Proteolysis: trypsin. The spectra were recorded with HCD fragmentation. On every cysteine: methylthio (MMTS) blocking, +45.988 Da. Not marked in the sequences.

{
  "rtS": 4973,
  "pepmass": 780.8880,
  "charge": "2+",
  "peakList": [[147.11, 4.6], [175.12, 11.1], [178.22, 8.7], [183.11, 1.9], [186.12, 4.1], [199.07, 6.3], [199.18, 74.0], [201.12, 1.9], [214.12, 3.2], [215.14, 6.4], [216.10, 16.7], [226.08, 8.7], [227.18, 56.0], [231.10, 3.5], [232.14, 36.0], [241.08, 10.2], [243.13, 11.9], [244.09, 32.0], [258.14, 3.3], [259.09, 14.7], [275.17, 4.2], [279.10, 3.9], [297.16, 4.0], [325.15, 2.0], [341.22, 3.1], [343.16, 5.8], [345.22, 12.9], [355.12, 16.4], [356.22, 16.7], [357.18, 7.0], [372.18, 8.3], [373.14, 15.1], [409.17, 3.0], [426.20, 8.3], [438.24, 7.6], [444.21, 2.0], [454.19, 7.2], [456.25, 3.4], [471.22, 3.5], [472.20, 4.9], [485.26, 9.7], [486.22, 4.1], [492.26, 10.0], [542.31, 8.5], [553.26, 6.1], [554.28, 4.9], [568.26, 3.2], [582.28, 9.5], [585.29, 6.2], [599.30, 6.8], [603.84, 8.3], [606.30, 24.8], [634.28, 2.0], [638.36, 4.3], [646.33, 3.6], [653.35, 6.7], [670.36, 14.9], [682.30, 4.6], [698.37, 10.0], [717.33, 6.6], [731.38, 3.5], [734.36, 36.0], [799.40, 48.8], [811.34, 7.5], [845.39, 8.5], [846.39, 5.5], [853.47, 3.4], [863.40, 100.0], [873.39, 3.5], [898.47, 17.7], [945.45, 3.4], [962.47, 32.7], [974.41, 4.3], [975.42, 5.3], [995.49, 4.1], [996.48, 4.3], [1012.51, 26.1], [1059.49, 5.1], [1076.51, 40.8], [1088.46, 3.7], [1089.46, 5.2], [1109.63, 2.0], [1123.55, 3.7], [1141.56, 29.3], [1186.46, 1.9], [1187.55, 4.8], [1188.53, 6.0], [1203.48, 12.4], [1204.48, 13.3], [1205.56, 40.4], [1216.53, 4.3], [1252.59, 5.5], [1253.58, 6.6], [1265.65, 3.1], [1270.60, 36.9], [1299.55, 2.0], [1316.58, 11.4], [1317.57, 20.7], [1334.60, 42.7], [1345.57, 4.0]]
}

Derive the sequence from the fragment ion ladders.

From precursor m/z 780.8880 and charge 2+, the neutral mass comes to 1559.761 Da.

y ladder, starting at 19.018 for water plus a proton, read from the C-terminus:
y1 175.12: +156.10 = R
y2 232.14: +57.02 = G
y3 345.22: +113.08 = L/I
y4 492.26: +147.04 = M(+15.99)
y5 606.30: +114.04 = N
y6 734.36: +128.06 = Q
y7 863.40: +129.04 = E
y8 962.47: +99.07 = V
y9 1076.51: +114.04 = N
y10 1205.56: +129.05 = E
y11 1334.60: +129.04 = E
From the final y ion to the whole peptide (MH+): 226.17 = maybe L/I + L/I

b series | from N-terminus | start H+ (1.007):
b2 227.18: +226.17 = maybe L/I + L/I
b3 356.22: +129.04 = E
b4 485.26: +129.04 = E
b5 599.30: +114.04 = N
b6 698.37: +99.07 = V

That gives [226.17 Da]EENVEQNM[Oxidation]LGR; these steps do not settle the rest. Any L could be I.

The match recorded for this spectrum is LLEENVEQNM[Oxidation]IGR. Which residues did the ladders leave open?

226.17: LL, 226.168 by calculation
The whole peptide comes to 1559.761 Da, against 1559.761 measured.

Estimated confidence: 99%
Peak annotations: {"175.12": "y1", "186.12": "int. NV-CO", "199.18": "a2", "214.12": "int. NV", "215.14": "int. LE-CO", "216.10": "int. EN-CO", "226.08": "int. EN-H2O", "227.18": "b2", "231.10": "int. EE-CO", "232.14": "y2", "241.08": "int. EE-H2O", "243.13": "int. LE", "244.09": "int. EN", "259.09": "int. EE", "325.15": "int. ENV-H2O", "343.16": "int. ENV", "345.22": "y3", "355.12": "int. EEN-H2O", "356.22": "b3", "357.18": "int. VEQ", "372.18": "int. LEE", "373.14": "int. EEN", "471.22": "int. NVEQ", "472.20": "int. EENV", "485.26": "b4", "486.22": "int. LEEN", "492.26": "y4", "542.31": "y5-CH4SO", "582.28": "b5-NH3", "599.30": "b5", "606.30": "y5", "670.36": "y6-CH4SO", "698.37": "b6", "717.33": "y6-NH3", "734.36": "y6", "799.40": "y7-CH4SO", "845.39": "y7-H2O", "863.40": "y7", "898.47": "y8-CH4SO", "945.45": "y8-NH3", "962.47": "y8", "1012.51": "y9-CH4SO", "1059.49": "y9-NH3", "1076.51": "y9", "1141.56": "y10-CH4SO", "1187.55": "y10-H2O", "1188.53": "y10-NH3", "1205.56": "y10", "1270.60": "y11-CH4SO", "1316.58": "y11-H2O", "1317.57": "y11-NH3", "1334.60": "y11"}